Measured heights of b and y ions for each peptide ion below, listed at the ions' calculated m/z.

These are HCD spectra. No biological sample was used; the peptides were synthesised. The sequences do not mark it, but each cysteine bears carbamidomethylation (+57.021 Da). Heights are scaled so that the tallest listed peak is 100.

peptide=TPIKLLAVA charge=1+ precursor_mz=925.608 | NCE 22
pk 440.287 4 = b4
pk 553.371 10 = b5
pk 614.424 3 = y6
pk 666.455 20 = b6
pk 727.508 1 = y7
pk 737.492 35 = b7
pk 836.560 100 = b8

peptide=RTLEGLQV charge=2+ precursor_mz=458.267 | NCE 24
pk 118.086 17 = y1
pk 246.145 14 = y2
pk 250.645 1 = b4++
pk 258.156 1 = b2
pk 279.156 3 = b5++
pk 335.698 20 = b6++
pk 359.229 1 = y3
pk 371.240 4 = b3
pk 399.727 8 = b7++
pk 416.250 1 = y4
pk 500.283 13 = b4
pk 545.293 1 = y5
pk 557.304 68 = b5
pk 658.377 1 = y6
pk 670.388 100 = b6
pk 798.447 45 = b7

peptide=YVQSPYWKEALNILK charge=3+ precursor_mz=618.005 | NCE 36
pk 147.113 79 = y1
pk 260.197 96 = y2
pk 263.139 61 = b2
pk 373.281 24 = y3
pk 391.198 14 = b3
pk 464.795 8 = y8++
pk 487.324 33 = y4
pk 557.835 15 = y9++
pk 600.408 27 = y5
pk 639.366 17 = y10++
pk 671.445 43 = y6
pk 687.893 89 = y11++
pk 731.409 40 = y12++
pk 795.438 10 = y13++
pk 800.488 89 = y7
pk 928.583 100 = y8
pk 1114.662 81 = y9
pk 1277.725 19 = y10
pk 1374.778 28 = y11

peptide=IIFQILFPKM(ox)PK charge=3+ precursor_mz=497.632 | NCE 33
pk 147.113 3 = y1
pk 227.175 37 = b2
pk 244.166 16 = y2
pk 308.678 9 = y5++
pk 374.244 4 = b3
pk 382.212 14 = y6++
pk 391.201 13 = y3
pk 438.754 4 = y7++
pk 495.296 18 = y8++
pk 502.302 21 = b4
pk 519.296 7 = y4
pk 559.326 15 = y9++
pk 616.349 100 = y5
pk 632.860 55 = y10++
pk 689.402 13 = y11++
pk 763.417 64 = y6
pk 876.501 57 = y7
pk 989.585 47 = y8
pk 1117.644 4 = y9

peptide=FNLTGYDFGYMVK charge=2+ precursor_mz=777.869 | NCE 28
pk 147.113 7 = y1
pk 246.181 5 = y2
pk 262.119 100 = b2
pk 375.203 20 = b3
pk 377.222 9 = y3
pk 476.250 9 = b4
pk 533.272 2 = b5
pk 540.285 3 = y4
pk 590.771 2 = y10++
pk 597.307 9 = y5
pk 647.313 3 = y11++
pk 696.335 1 = b6
pk 704.334 1 = y12++
pk 744.375 16 = y6
pk 811.362 1 = b7
pk 859.402 19 = y7
pk 958.430 1 = b8
pk 1015.452 1 = b9
pk 1022.465 15 = y8
pk 1079.487 64 = y9
pk 1178.515 1 = b10
pk 1180.534 65 = y10
pk 1293.618 25 = y11
pk 1407.661 2 = y12
pk 1408.624 1 = b12

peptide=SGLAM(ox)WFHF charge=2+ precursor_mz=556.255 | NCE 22
pk 145.061 5 = b2
pk 166.086 5 = y1
pk 258.145 43 = b3
pk 303.145 16 = y2
pk 329.182 19 = b4
pk 392.168 2 = y5++
pk 427.686 16 = y6++
pk 450.214 15 = y3
pk 473.716 9 = b8++
pk 476.217 11 = b5
pk 484.228 45 = y7++
pk 512.739 12 = y8++
pk 636.293 32 = y4
pk 662.297 7 = b6
pk 783.328 52 = y5
pk 809.365 6 = b7
pk 854.365 100 = y6
pk 946.424 2 = b8
pk 967.449 7 = y7
pk 1024.471 4 = y8

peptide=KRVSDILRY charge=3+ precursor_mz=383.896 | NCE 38
pk 143.105 1 = b2++
pk 182.081 4 = y1
pk 192.640 1 = b3++
pk 236.156 1 = b4++
pk 285.203 4 = b2
pk 293.669 5 = b5++
pk 338.182 28 = y2
pk 350.211 3 = b6++
pk 384.272 2 = b3
pk 451.266 100 = y3
pk 471.304 7 = b4
pk 511.293 8 = y8++
pk 564.350 29 = y4
pk 586.331 23 = b5
pk 679.377 9 = y5
pk 699.415 2 = b6
pk 766.409 4 = y6
pk 865.478 1 = y7

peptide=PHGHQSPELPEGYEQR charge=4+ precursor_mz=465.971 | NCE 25
pk 175.119 3 = y1
pk 235.119 2 = b2
pk 298.145 7 = y4++
pk 303.178 12 = y2
pk 322.649 3 = b6++
pk 326.656 3 = y5++
pk 360.846 2 = b10+++
pk 371.175 2 = b7++
pk 403.860 2 = b11+++
pk 422.867 1 = b12+++
pk 429.199 2 = b4
pk 432.220 28 = y3
pk 435.696 55 = b8++
pk 439.704 24 = y7++
pk 492.238 100 = b9++
pk 540.765 4 = b10++
pk 557.258 3 = b5
pk 595.283 12 = y4
pk 605.286 5 = b11++
pk 633.797 9 = b12++
pk 644.290 6 = b6
pk 652.305 40 = y5
pk 715.328 1 = b13++
pk 781.348 11 = y6
pk 870.385 8 = b8
pk 878.400 4 = y7
pk 983.469 7 = b9

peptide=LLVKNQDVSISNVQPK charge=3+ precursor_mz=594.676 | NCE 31
pk 147.113 3 = y1
pk 227.175 40 = b2
pk 244.166 42 = y2
pk 326.244 4 = b3
pk 336.687 1 = y6++
pk 372.224 11 = y3
pk 393.229 2 = y7++
pk 406.237 14 = b7++
pk 454.339 2 = b4
pk 455.771 1 = b8++
pk 471.293 10 = y4
pk 499.287 6 = b9++
pk 568.382 2 = b5
pk 656.367 8 = b12++
pk 672.367 100 = y6
pk 696.440 3 = b6
pk 728.891 8 = y13++
pk 769.930 4 = b14++
pk 778.426 18 = y14++
pk 785.452 29 = y7
pk 811.467 52 = b7
pk 834.968 3 = y15++
pk 872.484 77 = y8
pk 910.536 10 = b8
pk 971.552 8 = y9
pk 997.568 14 = b9
pk 1086.579 4 = y10
pk 1214.638 2 = y11
pk 1328.680 4 = y12

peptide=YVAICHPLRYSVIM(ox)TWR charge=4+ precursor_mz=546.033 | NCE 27
pk 175.119 3 = y1
pk 263.139 11 = b2
pk 334.176 1 = b3
pk 361.198 1 = y2
pk 361.686 1 = y5++
pk 462.246 2 = y3
pk 479.927 1 = y11+++
pk 487.255 1 = b12+++
pk 525.614 3 = y12+++
pk 578.957 9 = y13+++
pk 609.281 2 = y4
pk 616.652 7 = y14+++
pk 640.331 100 = y15+++
pk 670.861 1 = y10++
pk 673.354 19 = y16+++
pk 719.387 17 = y11++
pk 722.365 2 = y5
pk 730.379 1 = b12++
pk 787.917 8 = y12++
pk 821.434 1 = y6
pk 867.932 8 = y13++
pk 954.487 1 = b8